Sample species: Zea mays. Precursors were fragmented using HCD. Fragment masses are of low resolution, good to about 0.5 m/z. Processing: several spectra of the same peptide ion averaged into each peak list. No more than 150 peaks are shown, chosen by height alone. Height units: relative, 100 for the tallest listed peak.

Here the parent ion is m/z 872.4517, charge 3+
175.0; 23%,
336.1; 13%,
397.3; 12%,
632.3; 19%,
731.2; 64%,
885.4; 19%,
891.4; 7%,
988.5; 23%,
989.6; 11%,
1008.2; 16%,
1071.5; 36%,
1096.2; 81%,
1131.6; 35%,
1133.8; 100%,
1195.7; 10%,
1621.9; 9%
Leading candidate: YWGPVDIYVGGAEHSVLHLLYAR
Confidence in the match: weak, 60%
Could also be: something else [weak, 40%]
Fragment matches: 175.0: y1 +R, 885.4: y7, 1071.5: y9 +SV, 1621.9: y15, 1133.8: y21(2+), 1096.2: y20-H2O(2+), 731.2: y20-H2O(3+)